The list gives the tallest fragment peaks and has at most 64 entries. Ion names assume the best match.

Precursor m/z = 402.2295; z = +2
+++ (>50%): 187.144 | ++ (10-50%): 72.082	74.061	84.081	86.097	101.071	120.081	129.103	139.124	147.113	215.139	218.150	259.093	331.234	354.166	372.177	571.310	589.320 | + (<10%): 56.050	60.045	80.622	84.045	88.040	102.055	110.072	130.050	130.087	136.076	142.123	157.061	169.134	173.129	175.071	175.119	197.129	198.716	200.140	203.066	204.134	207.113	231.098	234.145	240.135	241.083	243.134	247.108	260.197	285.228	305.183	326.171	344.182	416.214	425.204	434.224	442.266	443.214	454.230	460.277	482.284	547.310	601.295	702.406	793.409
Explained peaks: y1+ +K at 147.113, y2+ +A at 218.150, y3+ +L at 331.234, y4+ +E at 460.277, y5+ +E at 589.320, y6+ +I at 702.406, b2+ +TI at 215.139, b3+ +E at 344.182, y1-H2O+ at 129.103, y1-NH3+ at 130.087, y2-H2O+ at 200.140, y4-H2O+ at 442.266, y5-H2O+ at 571.310, b2-H2O+ at 197.129, b3-H2O+ at 326.171, a1+ at 74.061, a2+ at 187.144, int(EE-CO) at 231.098, int(EE-H2O) at 241.083, int(IE) at 243.134, int(EE) at 259.093, int(IEE-H2O) at 354.166, int(IEE) at 372.177, int(EELA) at 443.214, immonium E-H2O at 84.045, immonium K-NH3 at 84.081, immonium L/I at 86.097, immonium E at 102.055
Putative peptide: TIEELAK
Reliability: fairly confident
Runners-up: TLEELAK (doubtful)
The I/L forms fit the peaks equally well.
Mods: none
Monoisotopic mass: 802.4436 Da
Cleavages seen: 6 of 6
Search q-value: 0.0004

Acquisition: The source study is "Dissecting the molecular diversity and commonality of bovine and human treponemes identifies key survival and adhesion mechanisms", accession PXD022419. Recorded for this sample: organism: Treponema phagedenis; material: cell pellet. The protein sample was treated with trypsin for digestion. The instrument in this experiment was Q Exactive.